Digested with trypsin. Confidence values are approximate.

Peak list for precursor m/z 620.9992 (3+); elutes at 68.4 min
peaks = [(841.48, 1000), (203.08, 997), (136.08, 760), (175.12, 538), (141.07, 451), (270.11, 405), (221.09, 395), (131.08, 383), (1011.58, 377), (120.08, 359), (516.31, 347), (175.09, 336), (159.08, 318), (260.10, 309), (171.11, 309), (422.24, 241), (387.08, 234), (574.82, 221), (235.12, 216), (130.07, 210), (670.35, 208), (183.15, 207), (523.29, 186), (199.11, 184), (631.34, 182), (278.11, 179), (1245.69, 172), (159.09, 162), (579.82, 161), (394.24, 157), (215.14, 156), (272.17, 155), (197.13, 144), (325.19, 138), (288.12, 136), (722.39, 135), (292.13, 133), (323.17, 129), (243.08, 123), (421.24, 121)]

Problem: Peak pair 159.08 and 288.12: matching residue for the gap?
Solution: That is a gap of 129.04, so it matches glutamate (E) (residue mass 129.04).

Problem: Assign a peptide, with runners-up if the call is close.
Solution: GTEIQSPHGIPLDLLDR, confident

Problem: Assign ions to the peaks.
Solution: 131.08 a2+; 141.07 b2-H2O+; 159.08 b2+; 171.11 internal GI; 175.12 y1+; 235.12 internal PH; 270.11 b3-H2O+; 288.12 b3+; 421.24 y7++; 516.31 y4+; 574.82 y10++; 631.34 y5+; 722.39 y13-NH3++; 841.48 y7+; 1011.58 y9+; 1245.69 y11+

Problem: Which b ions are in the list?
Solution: b2 and b3.